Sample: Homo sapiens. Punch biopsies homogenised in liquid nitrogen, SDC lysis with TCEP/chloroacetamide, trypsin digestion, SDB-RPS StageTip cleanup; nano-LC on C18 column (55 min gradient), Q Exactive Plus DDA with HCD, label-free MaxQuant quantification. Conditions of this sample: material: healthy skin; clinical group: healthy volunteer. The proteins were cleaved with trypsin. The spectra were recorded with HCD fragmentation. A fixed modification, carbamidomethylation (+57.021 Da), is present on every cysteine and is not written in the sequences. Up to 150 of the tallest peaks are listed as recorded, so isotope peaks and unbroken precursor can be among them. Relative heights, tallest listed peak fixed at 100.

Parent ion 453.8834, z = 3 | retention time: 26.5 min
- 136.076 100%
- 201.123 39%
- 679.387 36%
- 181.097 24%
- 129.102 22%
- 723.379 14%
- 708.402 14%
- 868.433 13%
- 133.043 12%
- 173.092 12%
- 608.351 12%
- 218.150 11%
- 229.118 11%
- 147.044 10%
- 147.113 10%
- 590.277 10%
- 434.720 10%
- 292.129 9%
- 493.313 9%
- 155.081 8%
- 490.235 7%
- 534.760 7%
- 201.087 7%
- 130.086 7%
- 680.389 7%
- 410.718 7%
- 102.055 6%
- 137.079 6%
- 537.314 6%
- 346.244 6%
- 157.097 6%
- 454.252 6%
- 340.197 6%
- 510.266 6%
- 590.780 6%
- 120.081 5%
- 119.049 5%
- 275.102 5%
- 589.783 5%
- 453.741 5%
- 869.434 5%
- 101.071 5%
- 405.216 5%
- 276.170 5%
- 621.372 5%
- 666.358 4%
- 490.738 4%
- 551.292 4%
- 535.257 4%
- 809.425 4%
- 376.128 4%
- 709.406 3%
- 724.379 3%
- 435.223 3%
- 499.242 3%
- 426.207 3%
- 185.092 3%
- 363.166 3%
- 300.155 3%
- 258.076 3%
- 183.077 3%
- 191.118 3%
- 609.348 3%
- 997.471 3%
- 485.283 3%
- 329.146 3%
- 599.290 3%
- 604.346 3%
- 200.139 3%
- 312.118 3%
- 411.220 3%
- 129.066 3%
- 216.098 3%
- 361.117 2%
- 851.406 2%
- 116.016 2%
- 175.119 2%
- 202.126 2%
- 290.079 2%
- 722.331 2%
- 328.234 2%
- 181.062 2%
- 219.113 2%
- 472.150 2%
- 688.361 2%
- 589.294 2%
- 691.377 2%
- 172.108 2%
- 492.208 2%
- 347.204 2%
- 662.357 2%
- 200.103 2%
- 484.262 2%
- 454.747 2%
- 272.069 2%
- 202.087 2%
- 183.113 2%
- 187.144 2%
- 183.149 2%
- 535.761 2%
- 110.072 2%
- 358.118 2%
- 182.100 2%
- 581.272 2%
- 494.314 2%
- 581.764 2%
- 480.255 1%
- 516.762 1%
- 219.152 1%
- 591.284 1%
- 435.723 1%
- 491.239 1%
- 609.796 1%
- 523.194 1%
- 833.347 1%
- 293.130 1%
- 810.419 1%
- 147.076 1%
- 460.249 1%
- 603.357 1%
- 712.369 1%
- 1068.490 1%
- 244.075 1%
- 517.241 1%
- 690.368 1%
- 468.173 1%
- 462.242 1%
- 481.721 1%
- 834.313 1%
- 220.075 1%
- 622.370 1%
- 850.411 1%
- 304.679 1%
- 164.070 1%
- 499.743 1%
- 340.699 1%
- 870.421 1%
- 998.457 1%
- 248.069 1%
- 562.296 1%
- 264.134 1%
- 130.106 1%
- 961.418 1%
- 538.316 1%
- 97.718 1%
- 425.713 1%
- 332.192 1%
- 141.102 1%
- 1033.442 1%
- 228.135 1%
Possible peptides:
1. YQAECSQFKAK (99%)
Mods: only the fixed ones
Chemical formula: C59H90N16O19S
Source protein: Desmoplakin (DSP, P15924)
Species: Homo sapiens
Residues whose order the peaks leave open: Y1-Q2
Labelled peaks:
* 147.113 = y1
* 218.150 = y2
* 346.244 = y3
* 493.313 = y4
* 621.372 = y5
* 708.402 = y6
* 868.433 = y7
* 434.720 = y7++
* 997.471 = y8
* 499.242 = y8++
* 534.760 = y9++
* 292.129 = b2
* 363.166 = b3
* 492.208 = b4
* 129.102 = y1-H2O
* 130.086 = y1-NH3
* 200.139 = y2-H2O
* 201.123 = y2-NH3
* 328.234 = y3-H2O
* 604.346 = y5-NH3
* 691.377 = y6-NH3
* 851.406 = y7-NH3
* 425.713 = y7-H2O++
* 426.207 = y7-NH3++
* 490.235 = y8-H2O++
* 589.783 = y10-H2O++
* 590.277 = y10-NH3++
* 275.102 = b2-NH3
* 264.134 = a2
* 172.108 = int. QA-CO
* 173.092 = int. AE-CO
* 183.077 = int. AE-H2O
* 200.103 = int. QA
* 201.087 = int. AE
* 216.098 = int. SQ
* 220.075 = int. CS-CO
* 248.069 = int. CS
* 272.069 = int. EC-H2O
* 276.170 = int. FK
* 290.079 = int. EC
* 329.146 = int. QAE
* 358.118 = int. CSQ-H2O
* 361.117 = int. AEC
* 376.128 = int. CSQ
* 523.194 = int. CSQF
* 101.071 = imm. Q
* 102.055 = imm. E
* 120.081 = imm. F
* 133.043 = imm. C(cam)
* 136.076 = imm. Y
* 130.106 = y1-H2O 13C
* 137.079 = imm. Y 13C
* 202.126 = y2-NH3 13C
* 219.152 = y2 13C
* 293.130 = b2 13C
* 435.223 = y7++ 13C
* 435.723 = y7++ 13C2
* 490.738 = y8-H2O++ 13C
* 491.239 = y8-H2O++ 13C2
* 494.314 = y4 13C
* 499.743 = y8++ 13C
* 535.257 = y9++ 13C
* 535.761 = y9++ 13C2
* 590.780 = y10-NH3++ 13C
* 591.284 = y10-NH3++ 13C2
* 622.370 = y5 13C
* 709.406 = y6 13C
* 869.434 = y7 13C